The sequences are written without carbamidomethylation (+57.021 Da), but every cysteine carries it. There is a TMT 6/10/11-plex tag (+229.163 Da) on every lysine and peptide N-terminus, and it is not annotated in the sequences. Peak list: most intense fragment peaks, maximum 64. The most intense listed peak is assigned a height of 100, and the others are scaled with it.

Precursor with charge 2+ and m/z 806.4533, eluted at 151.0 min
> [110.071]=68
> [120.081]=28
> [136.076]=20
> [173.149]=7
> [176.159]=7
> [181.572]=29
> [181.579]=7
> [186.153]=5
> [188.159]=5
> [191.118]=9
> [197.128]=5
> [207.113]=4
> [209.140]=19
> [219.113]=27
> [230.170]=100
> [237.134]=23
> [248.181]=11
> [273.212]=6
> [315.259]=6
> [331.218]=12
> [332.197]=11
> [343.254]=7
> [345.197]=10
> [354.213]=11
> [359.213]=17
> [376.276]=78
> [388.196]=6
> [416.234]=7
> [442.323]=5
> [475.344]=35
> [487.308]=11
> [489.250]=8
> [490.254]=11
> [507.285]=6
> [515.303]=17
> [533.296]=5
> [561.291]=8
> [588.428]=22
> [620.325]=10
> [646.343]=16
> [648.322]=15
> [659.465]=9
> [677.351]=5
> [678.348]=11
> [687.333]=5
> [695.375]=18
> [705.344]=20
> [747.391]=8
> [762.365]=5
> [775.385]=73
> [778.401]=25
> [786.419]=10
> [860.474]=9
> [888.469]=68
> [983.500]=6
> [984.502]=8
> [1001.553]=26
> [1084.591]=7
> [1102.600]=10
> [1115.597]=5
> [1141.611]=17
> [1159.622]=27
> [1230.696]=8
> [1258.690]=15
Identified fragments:
m/z 354.213: y3 +HVV
m/z 359.213: b1 +E
m/z 416.234: b2 +G
m/z 515.303: b3 +V
m/z 646.343: b4 +M
m/z 775.385: b5 +E
m/z 888.469: b6 +L
m/z 1001.553: b7 +L
m/z 1102.600: b8 +T
m/z 1159.622: b9 +G
m/z 1258.690: b10 +V
m/z 1084.591: b8-H2O
m/z 1141.611: b9-H2O
m/z 331.218: a1
m/z 487.308: a3
m/z 747.391: a5
m/z 860.474: a6
m/z 1230.696: a10
m/z 110.071: immonium H
m/z 230.170: intact tag
Suggested sequence: EGVMELLTGVHVV
Assignment confidence: 99%
Modifications: only the fixed ones
Theoretical neutral mass: 1610.8905 Da
Mass error: +1.0 ppm
Intensity explained: 48%
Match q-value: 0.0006
Organism: Mus musculus
Measured neutral mass: 1610.892 Da

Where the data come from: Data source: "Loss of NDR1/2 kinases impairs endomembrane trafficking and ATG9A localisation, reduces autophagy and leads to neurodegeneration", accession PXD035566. Taxonomy: Mus musculus. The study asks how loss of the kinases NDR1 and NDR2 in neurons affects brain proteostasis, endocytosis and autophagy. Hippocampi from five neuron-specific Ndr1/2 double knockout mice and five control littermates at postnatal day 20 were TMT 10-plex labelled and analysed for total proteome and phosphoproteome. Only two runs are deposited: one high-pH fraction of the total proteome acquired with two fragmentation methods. Hippocampus lysis, trypsin digestion, TMT 10-plex labelling, pooling, C18 cleanup, sequential TiO2/Fe-NTA phosphoenrichment (flow-through for total proteome), high-pH reversed-phase fractionation; DDA on Orbitrap Eclipse with HCD MS2 or SPS MS3. Recorded for this sample: strain: C57BL/6J background; material: hippocampus; time: postnatal day 20; extract: total proteome (phospho-enrichment flow-through), high-pH reversed-phase fraction; tmt mix: 5 control and 5 Ndr1/2 double knockout hippocampi; fraction: high-pH fraction 4. The proteins underwent trypsin digestion. For these measurements the instrument was Orbitrap Eclipse and fragmentation was done by HCD.